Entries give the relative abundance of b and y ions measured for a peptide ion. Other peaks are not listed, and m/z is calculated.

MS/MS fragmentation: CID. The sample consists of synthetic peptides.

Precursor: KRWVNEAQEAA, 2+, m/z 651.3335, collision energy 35
285.203 40 b2+
290.135 30 y3+
418.193 30 y4+
442.741 30 b7++
471.283 40 b3+
489.230 80 y5+
506.770 110 b8++
570.351 120 b4+
571.291 689 b9++
587.286 20 y10++
606.810 999 b10++
618.273 30 y6+
684.394 70 b5+
813.437 160 b6+
831.384 10 y8+
884.474 150 b7+
1012.532 140 b8+
1017.464 20 y9+
1141.575 30 b9+
1173.565 20 y10+

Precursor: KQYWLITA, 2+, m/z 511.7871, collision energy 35
191.103 350 y2+
304.187 100 y3+
416.739 80 b6++
417.271 120 y4+
420.224 60 b3+
467.263 749 b7++
603.350 70 y5+
606.303 140 b4+
719.388 230 b5+
766.413 30 y6+
832.472 999 b6+
933.519 70 b7+

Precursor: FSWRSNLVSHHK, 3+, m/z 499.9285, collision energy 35
235.108 104 b2+
254.635 45 y4++
284.172 104 y2+
304.169 60 y5++
360.711 30 y6++
389.685 45 b6++
417.733 15 y7++
421.187 75 b3+
446.227 626 b7++
461.249 30 y8++
508.263 403 y4+
539.299 89 y9++
577.288 45 b4+
607.331 403 y5+
632.339 999 y10++
664.320 15 b5+
676.336 760 b11++
720.415 45 y6+
778.363 104 b6+
891.447 283 b7+
990.516 45 b8+
1214.607 15 b10+

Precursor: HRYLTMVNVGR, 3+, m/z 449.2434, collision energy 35
147.587 10 b2++
175.119 100 y1+
223.130 30 y4++
229.119 40 b3++
232.140 220 y2+
272.664 110 y5++
285.661 170 b4++
294.167 80 b2+
331.209 380 y3+
336.185 410 b5++
338.184 70 y6++
388.708 50 y7++
401.705 689 b6++
445.252 40 y4+
451.239 20 b7++
457.231 40 b3+
508.261 330 b8++
526.781 10 y9++
544.320 999 y5+
557.795 220 b9++
570.315 170 b4+
586.306 60 b10++
604.832 140 y10++
671.362 280 b5+
675.361 330 y6+
776.408 100 y7+
802.403 430 b6+
901.471 60 b7+
1015.514 10 b8+

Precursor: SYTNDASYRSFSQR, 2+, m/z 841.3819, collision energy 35
303.178 10 y2+
390.210 40 y3+
472.241 10 y7++
515.757 20 y8++
537.278 50 y4+
551.275 999 y9++
581.220 10 b5+
608.789 40 y10++
624.310 170 y5+
665.810 20 y11++
716.334 50 y12++
780.411 10 y6+
797.866 20 y13++
1030.506 10 y8+
1058.454 60 b9+
1101.544 10 y9+
1145.486 20 b10+
1292.554 30 b11+
1379.586 20 b12+
1507.645 70 b13+

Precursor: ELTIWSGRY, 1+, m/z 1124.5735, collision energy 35
395.204 40 y3+
457.266 20 b4+
482.236 50 y4+
643.345 40 b5+
668.315 70 y5+
730.377 60 b6+
781.399 100 y6+
787.398 20 b7+
882.447 60 y7+
943.500 999 b8+
995.531 939 y8+

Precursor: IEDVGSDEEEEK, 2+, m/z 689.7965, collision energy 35
243.134 120 b2+
276.155 30 y2+
358.161 220 b3+
405.198 40 y3+
457.229 150 b4+
461.685 10 y8++
511.220 10 y9++
514.251 50 b5+
534.241 50 y4+
568.733 80 y10++
601.283 50 b6+
633.254 90 y11++
663.283 140 y5+
716.310 30 b7+
778.310 100 y6+
845.352 20 b8+
865.342 200 y7+
922.364 999 y8+
974.395 20 b9+
1021.432 170 y9+
1103.438 50 b10+
1136.459 470 y10+
1232.480 70 b11+
1265.502 20 y11+

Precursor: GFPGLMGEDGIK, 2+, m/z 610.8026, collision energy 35
472.255 40 b5+
508.758 999 y10++
582.292 20 y11++
603.296 40 b6+
618.309 40 y6+
749.350 50 y7+
919.455 10 y9+
1016.508 50 y10+
1074.492 20 b11+

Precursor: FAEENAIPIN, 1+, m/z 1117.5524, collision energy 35
348.155 20 b3+
456.282 10 y4+
477.198 20 b4+
591.241 20 b5+
641.362 20 y6+
662.278 100 b6+
770.404 20 y7+
775.362 999 b7+
872.415 160 b8+
970.484 20 y9+
985.499 400 b9+

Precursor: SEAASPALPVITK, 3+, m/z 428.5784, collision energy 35
217.082 60 b2+
279.186 579 y5++
288.119 20 b3+
335.729 150 y6++
359.156 20 b4+
361.245 30 y3+
371.247 10 y7++
419.773 200 y8++
446.188 40 b5+
460.313 20 y4+
463.289 50 y9++
498.808 20 y10++
534.327 150 y11++
543.241 60 b6+
557.366 999 y5+
614.278 699 b7+
670.450 170 y6+
727.362 160 b8+
741.487 30 y7+